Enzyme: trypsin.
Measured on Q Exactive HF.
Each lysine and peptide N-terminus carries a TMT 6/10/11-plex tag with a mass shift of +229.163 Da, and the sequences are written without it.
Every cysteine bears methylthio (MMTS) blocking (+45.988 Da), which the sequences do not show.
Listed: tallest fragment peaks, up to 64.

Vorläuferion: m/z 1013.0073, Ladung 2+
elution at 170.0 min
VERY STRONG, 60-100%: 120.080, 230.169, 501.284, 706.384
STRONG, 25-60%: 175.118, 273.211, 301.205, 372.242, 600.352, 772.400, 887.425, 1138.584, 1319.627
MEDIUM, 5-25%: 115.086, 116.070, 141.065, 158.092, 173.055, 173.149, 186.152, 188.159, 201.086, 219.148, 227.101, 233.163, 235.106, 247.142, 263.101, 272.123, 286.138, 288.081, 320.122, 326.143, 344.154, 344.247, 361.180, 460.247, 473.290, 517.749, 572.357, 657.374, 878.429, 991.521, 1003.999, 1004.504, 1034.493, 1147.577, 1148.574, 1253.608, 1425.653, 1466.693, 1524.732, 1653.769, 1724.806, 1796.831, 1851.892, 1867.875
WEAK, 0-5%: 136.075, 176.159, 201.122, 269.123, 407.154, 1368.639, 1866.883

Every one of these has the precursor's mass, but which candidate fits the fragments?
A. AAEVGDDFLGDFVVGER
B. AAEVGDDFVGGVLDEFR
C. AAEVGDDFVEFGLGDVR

A, which is AAEVGDDFLGDFVVGER. b and y ions matched: 24 for A, 17 for B and 18 for C.

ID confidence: 99%
Peak labels:
imm. F: 120.080
y(1)-NH3: 158.092
int(GD): 173.055
y(1): 175.118
int(AE): 201.086
int(FV-CO): 219.148
cleaved tag: 230.169
int(DF-CO): 235.106
int(FV): 247.142
int(DF): 263.101
int(VGD): 272.123
a(1): 273.211
int(EVG): 286.138
int(GDD): 288.081
b(1): 301.205
int(GDF): 320.122
y(3)-NH3: 344.154
a(2): 344.247
y(3): 361.180
b(2): 372.242
y(4): 460.247
a(3): 473.290
b(3): 501.284
a(4): 572.357
b(4): 600.352
b(5): 657.374
y(6): 706.384
b(6): 772.400
y(8): 878.429
b(7): 887.425
y(9): 991.521
p-H2O++: 1003.999
p-H2O++ iso1: 1004.504
b(8): 1034.493
y(10): 1138.584
b(9): 1147.577
b(9) iso1: 1148.574
y(11): 1253.608
b(11): 1319.627
y(12): 1368.639
y(13): 1425.653
b(12): 1466.693
y(14): 1524.732
y(15): 1653.769
y(16): 1724.806